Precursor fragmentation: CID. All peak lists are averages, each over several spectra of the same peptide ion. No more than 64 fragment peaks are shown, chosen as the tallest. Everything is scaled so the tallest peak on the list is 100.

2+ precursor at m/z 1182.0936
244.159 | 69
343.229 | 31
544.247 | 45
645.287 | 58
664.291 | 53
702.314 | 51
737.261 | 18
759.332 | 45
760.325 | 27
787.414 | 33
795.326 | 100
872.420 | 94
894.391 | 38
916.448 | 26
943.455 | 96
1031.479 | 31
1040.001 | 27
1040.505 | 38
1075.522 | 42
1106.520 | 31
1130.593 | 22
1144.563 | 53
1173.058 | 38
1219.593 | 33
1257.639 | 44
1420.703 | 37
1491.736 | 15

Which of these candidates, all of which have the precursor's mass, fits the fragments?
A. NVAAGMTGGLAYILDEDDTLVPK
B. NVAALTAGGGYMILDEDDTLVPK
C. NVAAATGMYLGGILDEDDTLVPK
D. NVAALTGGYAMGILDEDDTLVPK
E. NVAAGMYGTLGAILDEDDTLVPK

NVAAGMTGGLAYILDEDDTLVPK, option A. Matched fragment ions of the b and y series: 19 for A, 11 for B, 11 for C, 11 for D and 12 for E.

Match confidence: 0.99
Explained peaks: {"y2+": 244.16, "y3+": 343.23, "b6+": 544.25, "b7+": 645.29, "b8+": 702.31, "b9+": 759.33, "b9+ isotope": 760.33, "y7+": 787.41, "b10+": 872.42, "y8+": 916.45, "b11+": 943.46, "y9+": 1031.48, "y20++": 1040.00, "y20++ isotope": 1040.51, "y21++": 1075.52, "b12+": 1106.52, "y10+": 1144.56, "parent-H2O++": 1173.06, "b13+": 1219.59, "y11+": 1257.64, "y12+": 1420.70, "y13+": 1491.74}